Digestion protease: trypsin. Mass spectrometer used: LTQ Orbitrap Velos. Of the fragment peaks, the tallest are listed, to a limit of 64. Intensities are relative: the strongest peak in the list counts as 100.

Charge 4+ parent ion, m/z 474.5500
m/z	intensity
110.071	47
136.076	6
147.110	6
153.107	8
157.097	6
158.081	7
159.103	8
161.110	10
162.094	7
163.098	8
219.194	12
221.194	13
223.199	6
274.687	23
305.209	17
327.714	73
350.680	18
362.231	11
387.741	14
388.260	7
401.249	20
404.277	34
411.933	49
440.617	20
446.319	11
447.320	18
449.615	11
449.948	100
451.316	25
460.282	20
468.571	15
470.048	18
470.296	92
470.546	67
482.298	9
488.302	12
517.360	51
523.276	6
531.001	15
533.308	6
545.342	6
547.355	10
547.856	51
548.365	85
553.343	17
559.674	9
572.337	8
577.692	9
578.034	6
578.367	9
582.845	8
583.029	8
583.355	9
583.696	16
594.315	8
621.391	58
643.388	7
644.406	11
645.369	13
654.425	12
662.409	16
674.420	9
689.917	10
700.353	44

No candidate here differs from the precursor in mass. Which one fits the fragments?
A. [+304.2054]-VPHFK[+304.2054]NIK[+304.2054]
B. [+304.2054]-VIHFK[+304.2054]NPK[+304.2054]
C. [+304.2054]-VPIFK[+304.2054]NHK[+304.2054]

Option B. Looking at matched b and y ions, we get 3 for A, 17 for B and 4 for C.

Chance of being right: 90%
What each peak is: y1 451.316 | y2 548.365 | y2^2 274.687 | y3 662.409 | y4^2 547.856 | y5^2 621.391 | y6^2 689.917 | y6^3 460.282 | b1 404.277 | b2 517.360 | b3 654.425 | b3^2 327.714 | b4^2 401.249 | b5^3 411.933 | b6^2 674.420 | b6^3 449.948 | b7^3 482.298 | precursor-H2O^4 470.048 | precursor-NH3^4 470.296 | immonium H 110.071 | intact tag 305.209 | precursor-NH3^4 M+1 470.546